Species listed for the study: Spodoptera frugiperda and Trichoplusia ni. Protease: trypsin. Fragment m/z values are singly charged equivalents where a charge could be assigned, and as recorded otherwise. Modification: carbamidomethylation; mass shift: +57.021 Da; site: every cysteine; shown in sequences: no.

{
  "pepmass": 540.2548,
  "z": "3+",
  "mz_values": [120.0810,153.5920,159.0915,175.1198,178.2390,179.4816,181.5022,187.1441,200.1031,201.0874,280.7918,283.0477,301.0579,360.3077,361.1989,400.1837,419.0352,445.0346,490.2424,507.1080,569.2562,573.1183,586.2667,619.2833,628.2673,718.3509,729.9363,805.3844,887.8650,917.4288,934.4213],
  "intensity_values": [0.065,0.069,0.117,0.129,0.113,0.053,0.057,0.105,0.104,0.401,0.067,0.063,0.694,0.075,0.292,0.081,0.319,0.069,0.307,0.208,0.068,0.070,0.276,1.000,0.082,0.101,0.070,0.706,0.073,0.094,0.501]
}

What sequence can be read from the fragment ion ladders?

Given a precursor m/z of 540.2548 and a charge of 3+, the neutral mass equals 1617.743 Da.

y ladder (C-terminus first), start = water + proton (19.018):
y1 175.1198: +156.1020 = R
y2 361.1989: +186.0791 = W
y3 490.2424: +129.0435 = E
y4 619.2833: +129.0409 = E
y5 718.3509: +99.0676 = V
y6 805.3844: +87.0335 = S
y7 934.4213: +129.0369 = E
Beyond the last y ion, up to the whole peptide (MH+): 684.33 = an unresolved gap

b ladder (N-terminus first), start = proton (1.007):
b2 201.0874: +200.0801 = a mass that would fit A + E
b4 400.1837: +199.0963 = a mass that would fit A + Q
b5 586.2667: +186.0830 = W

Given the precursor mass, the b ion at 586.2667 and the y ion at 934.4213 break bonds that are 99.07 apart: V

What the steps support is [200.0801 Da][199.0963 Da]WVESVEEWR; they leave the rest open.

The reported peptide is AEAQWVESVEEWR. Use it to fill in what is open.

200.0801: AE, 200.080 by calculation
199.0963: AQ, 199.096 by calculation
Peptide mass: 1617.742 Da (calculated).

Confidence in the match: 99%
Annotation: 159.0915 is imm W; 175.1198 is y1; 200.1031 is internal AQ; 201.0874 is b2; 361.1989 is y2; 400.1837 is b4; 490.2424 is y3; 586.2667 is b5; 619.2833 is y4; 718.3509 is y5; 805.3844 is y6; 934.4213 is y7